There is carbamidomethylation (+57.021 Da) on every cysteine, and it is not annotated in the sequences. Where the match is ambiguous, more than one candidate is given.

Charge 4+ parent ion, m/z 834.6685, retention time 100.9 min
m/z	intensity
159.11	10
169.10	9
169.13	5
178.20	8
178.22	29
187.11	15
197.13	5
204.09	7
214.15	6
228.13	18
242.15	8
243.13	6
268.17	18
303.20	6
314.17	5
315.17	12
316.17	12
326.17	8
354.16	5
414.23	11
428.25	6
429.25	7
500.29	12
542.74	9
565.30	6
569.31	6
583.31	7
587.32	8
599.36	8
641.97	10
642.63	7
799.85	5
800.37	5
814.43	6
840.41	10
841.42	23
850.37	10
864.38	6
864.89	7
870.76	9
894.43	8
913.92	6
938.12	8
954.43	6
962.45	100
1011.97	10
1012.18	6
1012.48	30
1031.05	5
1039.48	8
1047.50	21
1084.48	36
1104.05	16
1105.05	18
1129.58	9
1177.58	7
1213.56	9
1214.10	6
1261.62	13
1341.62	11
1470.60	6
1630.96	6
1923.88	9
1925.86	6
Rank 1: VSVQLEASPAFLAVPVEKEQEPHCICANGR, probability 90%
Mods: only the fixed ones
Precursor error: +0.3 ppm
Cleavages seen: 14 of 29
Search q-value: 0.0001
Neutral mass: 3334.645 Da
What each peak is:
- y16^2+, 962.45
- y9, 1084.48
- y22^3+, 841.42
- y18^2+, 1047.50
- int(VQ), 228.13
- b3-18, 268.17
- y19^2+, 1104.05
- b2, 187.11
- y22^2+, 1261.62
- int(PAF), 316.17
- int(SVQ), 315.17
- int(PAFLA), 500.29
- b4, 414.23
- y17^2+, 1011.97
- y7, 850.37
- y16^3+, 641.97
- a2, 159.11
- y16, 1923.88
- y9^2+, 542.74
- b11, 1129.58
- b2-18, 169.10
- int(QL), 242.15
- int(PAFLAV), 599.36
- int(PVE), 326.17
- int(PAFL), 429.25
- y20^2+, 1177.58
- int(PVEKE), 583.31
- y12, 1470.60
- int(SVQL), 428.25
- y15^2+, 913.92
- b8, 814.43
- y14^2+, 864.38
- int(QL-28), 214.15
- int(LE), 243.13
- int(VP), 197.13
- y13^2+, 799.85
- int(VP-28), 169.13
- int(LEA), 314.17

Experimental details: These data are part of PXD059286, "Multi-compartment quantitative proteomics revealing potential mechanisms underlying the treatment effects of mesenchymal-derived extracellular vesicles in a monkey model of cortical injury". The material is from Macaca mulatta. The sample: material: depleted plasma; health: cortical injury of primary motor cortex; time: 14 days after injury (before second infusion). Digestion enzyme: trypsin. Peptides were fragmented with HCD and the spectra were recorded on Orbitrap Fusion Lumos.